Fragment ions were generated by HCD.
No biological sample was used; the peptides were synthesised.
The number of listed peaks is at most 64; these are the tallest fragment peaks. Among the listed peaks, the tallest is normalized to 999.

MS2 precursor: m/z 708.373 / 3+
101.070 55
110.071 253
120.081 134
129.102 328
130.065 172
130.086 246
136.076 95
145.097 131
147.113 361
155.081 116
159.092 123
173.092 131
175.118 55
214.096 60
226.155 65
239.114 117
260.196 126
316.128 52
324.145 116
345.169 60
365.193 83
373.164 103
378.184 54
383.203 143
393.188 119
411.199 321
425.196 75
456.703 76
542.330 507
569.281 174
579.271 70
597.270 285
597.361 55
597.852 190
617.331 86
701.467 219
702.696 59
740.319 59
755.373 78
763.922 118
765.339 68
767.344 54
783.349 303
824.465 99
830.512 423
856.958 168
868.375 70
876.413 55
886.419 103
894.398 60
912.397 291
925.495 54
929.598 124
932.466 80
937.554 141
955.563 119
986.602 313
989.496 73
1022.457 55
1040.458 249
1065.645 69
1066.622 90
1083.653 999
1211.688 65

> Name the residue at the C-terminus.
It is lysine (K).

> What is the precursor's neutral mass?
Mass (neutral) 2122.097 Da, computed as (m/z − 1.00728) × 3.

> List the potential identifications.
TATHWWEQPGVEARTLLK [secure]

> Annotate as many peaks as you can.
y10 = 1083.653 | y10++ = 542.330 | y7 = 830.512 | y1 = 147.113 | y1-H2O = 129.102 | b4 = 411.199 | y9 = 986.602 | b6 = 783.349 | b7 = 912.397 | b5 = 597.270 | Imm-H = 110.071 | b8 = 1040.458 | y1-NH3 = 130.086 | y6 = 701.467 | y11-NH3++ = 597.852 | a5 = 569.281 | y14++ = 856.958 | a4 = 383.203 | a2 = 145.097 | b2 = 173.092 | y2 = 260.196 | Imm-W = 159.092 | b4-H2O = 393.188 | y13++ = 763.922 | int. TH = 239.114 | int. HW = 324.145 | b2-H2O = 155.081 | int. WW = 373.164 | y10-NH3 = 1066.622 | y15+++ = 617.331 | b16++ = 932.466 | b7++ = 456.703 | int. THW = 425.196 | b5-H2O = 579.271 | y10-H2O = 1065.645 | b6-H2O = 765.339 | int. WW-CO = 345.169 | b7-H2O = 894.398 | precursor-NH3+++ = 702.696 | b8-H2O = 1022.457 | y11-H2O++ = 597.361 | Imm-Q = 101.070 | y15++ = 925.495 | int. WE = 316.128